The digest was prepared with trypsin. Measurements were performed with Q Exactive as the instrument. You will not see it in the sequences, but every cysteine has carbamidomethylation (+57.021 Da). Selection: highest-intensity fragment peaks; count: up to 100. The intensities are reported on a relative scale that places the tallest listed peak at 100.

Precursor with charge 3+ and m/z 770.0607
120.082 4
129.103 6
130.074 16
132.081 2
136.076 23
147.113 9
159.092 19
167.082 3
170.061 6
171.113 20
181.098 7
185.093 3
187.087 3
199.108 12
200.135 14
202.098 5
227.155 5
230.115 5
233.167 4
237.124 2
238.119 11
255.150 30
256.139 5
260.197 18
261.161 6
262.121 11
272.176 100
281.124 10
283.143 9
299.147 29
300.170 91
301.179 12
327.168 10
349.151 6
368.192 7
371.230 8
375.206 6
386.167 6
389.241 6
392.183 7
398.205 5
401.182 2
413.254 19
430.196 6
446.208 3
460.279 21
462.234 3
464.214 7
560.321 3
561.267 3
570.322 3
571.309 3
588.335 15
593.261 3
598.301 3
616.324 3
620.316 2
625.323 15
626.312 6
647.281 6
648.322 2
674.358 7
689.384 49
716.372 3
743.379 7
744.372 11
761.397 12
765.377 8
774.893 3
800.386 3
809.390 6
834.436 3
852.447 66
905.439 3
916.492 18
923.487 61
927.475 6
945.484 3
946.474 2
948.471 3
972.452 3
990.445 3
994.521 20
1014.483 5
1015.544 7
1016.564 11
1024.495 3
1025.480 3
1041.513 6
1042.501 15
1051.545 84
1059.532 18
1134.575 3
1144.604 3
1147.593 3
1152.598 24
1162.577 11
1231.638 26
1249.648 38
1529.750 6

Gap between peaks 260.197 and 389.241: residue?
A gap of 129.044 fits glutamate (E), residue mass 129.043.

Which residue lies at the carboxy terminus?
The residue is lysine (K).

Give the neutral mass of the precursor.
Multiplying (m/z − 1.00728) by 3 gives a neutral mass of 2307.160 Da.

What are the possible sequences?
WLIFNSPSNPTGAAYTQAELK [confident]

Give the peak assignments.
mz,ion
120.082,immonium F
129.103,y1-H2O
136.076,immonium Y
147.113,y1
159.092,immonium W
167.082,internal-SP-H2O
171.113,internal-PT-CO
181.098,internal-PT-H2O
185.093,internal-SP
199.108,internal-PT
230.115,internal-TQ
233.167,internal-IF-CO
260.197,y2
261.161,internal-IF
262.121,internal-FN
272.176,a2
300.170,b2
327.168,internal-PTGA
349.151,internal-FNS
371.230,y3-H2O
375.206,internal-IFN
386.167,internal-NSPS
389.241,y3
398.205,internal-PTGAA
413.254,b3
430.196,internal-TQAE
446.208,internal-FNSP
460.279,y4
462.234,internal-IFNS
464.214,internal-AYTQ
560.321,b4
561.267,internal-PTGAAY
570.322,y5-H2O
571.309,y5-NH3
588.335,y5
616.324,y12-H2O(2+)
625.323,y12(2+)
674.358,b5
689.384,y6
743.379,b6-H2O
744.372,b6-NH3
761.397,b6
765.377,y15-H2O(2+)
809.390,y16-NH3(2+)
834.436,y7-H2O
852.447,y7
923.487,y8
927.475,b8-H2O
945.484,b8
948.471,y18(2+)
994.521,y9
1041.513,b9-H2O
1042.501,b9-NH3
1051.545,y10
1059.532,b9
1134.575,y11-H2O
1152.598,y11
1231.638,y12-H2O
1249.648,y12
1529.750,y15-H2O

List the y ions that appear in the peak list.
y1, y2, y3, y4, y5, y6, y7, y8, y9, y10, y11, y12 and y18.